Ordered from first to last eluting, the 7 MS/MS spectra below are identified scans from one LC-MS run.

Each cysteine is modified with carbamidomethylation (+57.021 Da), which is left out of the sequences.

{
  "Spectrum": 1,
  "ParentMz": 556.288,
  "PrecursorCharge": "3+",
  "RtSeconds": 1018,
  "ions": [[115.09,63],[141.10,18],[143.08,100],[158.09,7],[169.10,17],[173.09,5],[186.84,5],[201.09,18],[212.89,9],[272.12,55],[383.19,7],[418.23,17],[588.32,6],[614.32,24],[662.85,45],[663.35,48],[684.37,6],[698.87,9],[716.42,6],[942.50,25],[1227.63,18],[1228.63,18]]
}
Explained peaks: {"588.32": "y6", "942.50": "y9 +PEK", "1227.63": "y12 +PST", "614.32": "y12^2", "662.85": "y13^2 +P", "143.08": "b2 +AA", "272.12": "b3 +E", "158.09": "y1-17", "115.09": "a2", "141.10": "internal AP-28", "169.10": "internal AP", "173.09": "internal AE-28", "201.09": "internal AE", "383.19": "internal PPST", "663.35": "y13^2 iso1", "1228.63": "y12 iso1"}
Top hit: AAEAPPSTPEKGTGPTR (90%)
Observed mass: 1665.842 Da

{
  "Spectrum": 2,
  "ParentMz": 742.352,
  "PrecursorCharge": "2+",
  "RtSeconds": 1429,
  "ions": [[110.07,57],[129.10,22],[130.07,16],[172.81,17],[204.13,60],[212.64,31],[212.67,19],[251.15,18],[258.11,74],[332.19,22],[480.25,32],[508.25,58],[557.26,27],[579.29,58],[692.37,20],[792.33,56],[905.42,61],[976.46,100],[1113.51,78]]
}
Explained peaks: {"204.13": "y2 +GK", "332.19": "y4 +GA", "792.33": "y8", "905.42": "y9 +I", "976.46": "y10 +A", "1113.51": "y11 +H", "557.26": "y11^2", "258.11": "b3 +AGE", "508.25": "b5 +IH", "579.29": "b6 +A", "692.37": "b7 +I", "129.10": "y1-18", "480.25": "a5", "251.15": "internal IH", "110.07": "immonium H"}
Top hit: AGEIHAICGENGAGK (99%)
Observed mass: 1482.689 Da

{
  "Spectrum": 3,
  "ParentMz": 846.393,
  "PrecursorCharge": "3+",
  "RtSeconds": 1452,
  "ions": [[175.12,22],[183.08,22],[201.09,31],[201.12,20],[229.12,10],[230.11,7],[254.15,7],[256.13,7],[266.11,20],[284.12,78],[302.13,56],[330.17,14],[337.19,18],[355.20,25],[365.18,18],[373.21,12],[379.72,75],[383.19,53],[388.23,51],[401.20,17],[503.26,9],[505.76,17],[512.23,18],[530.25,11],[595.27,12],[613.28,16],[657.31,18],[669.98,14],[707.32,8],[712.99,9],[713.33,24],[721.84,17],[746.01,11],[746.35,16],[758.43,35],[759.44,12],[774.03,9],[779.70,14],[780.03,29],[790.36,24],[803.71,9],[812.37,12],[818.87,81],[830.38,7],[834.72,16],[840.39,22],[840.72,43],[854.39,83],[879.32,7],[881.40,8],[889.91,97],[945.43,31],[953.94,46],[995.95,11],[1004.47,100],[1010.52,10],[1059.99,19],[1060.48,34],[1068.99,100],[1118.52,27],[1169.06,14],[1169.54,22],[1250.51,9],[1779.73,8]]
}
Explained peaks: {"175.12": "y1 +R", "388.23": "y4 +AAA", "503.26": "y5 +D", "758.43": "y7 +VR", "379.72": "y7^2", "1010.52": "y9 +HD", "505.76": "y9^2", "657.31": "y12^2 +SSE", "721.84": "y13^2 +E", "790.36": "y14^2 +H", "818.87": "y15^2 +G", "854.39": "y16^2 +A", "889.91": "y17^2 +A", "953.94": "y18^2 +Q", "1004.47": "y19^2 +T", "1068.99": "y20^2 +E", "1118.52": "y21^2 +V", "746.01": "y21^3", "779.70": "y22^3 +T", "201.09": "b2 +EA", "302.13": "b3 +T", "401.20": "b4 +V", "530.25": "b5 +E", "830.38": "b8 +TQA", "1779.73": "b17", "713.33": "y13-17^2", "881.40": "y17-17^2", "945.43": "y18-17^2", "995.95": "y19-17^2", "1059.99": "y20-18^2", "1060.48": "y20-17^2", "183.08": "b2-18", "284.12": "b3-18", "383.19": "b4-18", "512.23": "b5-18", "613.28": "b6-18", "812.37": "b8-18", "373.21": "a4", "840.39": "parent-18^3", "840.72": "parent-17^3", "201.12": "internal TV", "229.12": "internal VE", "230.11": "internal TQ", "330.17": "internal TVE", "746.35": "y21^3 iso1", "780.03": "y22^3 iso1"}
Top hit: EATVETQAAGHESSEHDVRDAAAR (99%)
Observed mass: 2536.157 Da

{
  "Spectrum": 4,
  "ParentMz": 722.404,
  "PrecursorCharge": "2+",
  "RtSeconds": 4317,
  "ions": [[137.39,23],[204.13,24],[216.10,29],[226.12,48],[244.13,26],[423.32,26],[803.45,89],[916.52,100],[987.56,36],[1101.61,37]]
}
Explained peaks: {"803.45": "y8", "916.52": "y9 +L", "987.56": "y10 +A", "1101.61": "y11 +N", "244.13": "b3 +GSV", "226.12": "b3-18"}
Top hit: GSVVNALSLSGNVAR (90%)
Observed mass: 1442.793 Da

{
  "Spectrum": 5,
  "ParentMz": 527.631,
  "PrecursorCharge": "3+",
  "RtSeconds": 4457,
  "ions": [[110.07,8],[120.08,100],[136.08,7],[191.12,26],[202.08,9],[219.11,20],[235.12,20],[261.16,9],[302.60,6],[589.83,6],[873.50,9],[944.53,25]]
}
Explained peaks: {"261.16": "y3 +GGK", "873.50": "y9", "944.53": "y10 +A", "589.83": "y12^2 +PH", "219.11": "b2 +FA", "191.12": "a2", "235.12": "internal PH", "110.07": "immonium H", "120.08": "immonium F"}
Top hit: FAAIPHATLIAVDGGK (90%)
Observed mass: 1579.871 Da

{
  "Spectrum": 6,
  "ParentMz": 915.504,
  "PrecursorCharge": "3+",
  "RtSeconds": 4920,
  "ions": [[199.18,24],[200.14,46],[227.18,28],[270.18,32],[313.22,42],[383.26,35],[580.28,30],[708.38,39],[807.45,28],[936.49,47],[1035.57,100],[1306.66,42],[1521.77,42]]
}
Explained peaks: {"580.28": "y5", "708.38": "y6 +K", "807.45": "y7 +V", "936.49": "y8 +E", "1035.57": "y9 +V", "1306.66": "y12 +GDV", "1521.77": "y15 +GSA", "200.14": "b2 +AK", "313.22": "b3 +L", "199.18": "internal LI-28", "227.18": "internal LI"}
Top hit: AKLILTNEVAGLGSAGDVVEVKNGYAR (90%)
Observed mass: 2743.490 Da

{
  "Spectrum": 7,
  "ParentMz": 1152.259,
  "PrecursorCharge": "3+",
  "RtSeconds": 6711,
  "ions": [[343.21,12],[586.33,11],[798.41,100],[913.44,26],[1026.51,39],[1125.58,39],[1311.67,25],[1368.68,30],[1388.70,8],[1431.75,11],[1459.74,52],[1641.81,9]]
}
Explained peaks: {"343.21": "y3 +PAR", "586.33": "y6 +TAA", "798.41": "y8 +PD", "913.44": "y9 +D", "1026.51": "y10 +L", "1125.58": "y11 +V", "1311.67": "y12 +W", "1368.68": "y13 +G", "1641.81": "y16 +TAT", "1388.70": "b14", "1459.74": "b15 +A", "1431.75": "a15"}
Top hit: GRAPIGAFESLTSTAPGTVTATGWVLDPDTAAPAR (90%)
Observed mass: 3453.755 Da

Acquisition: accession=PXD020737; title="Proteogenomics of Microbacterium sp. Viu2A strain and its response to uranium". Source species: Microbacterium sp. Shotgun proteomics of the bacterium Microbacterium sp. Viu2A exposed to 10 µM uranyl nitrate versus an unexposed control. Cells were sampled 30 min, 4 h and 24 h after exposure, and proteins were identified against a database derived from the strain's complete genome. The sample: strain: Viu2A. Enzyme used for proteolysis: trypsin. Acquired on Q Exactive HF.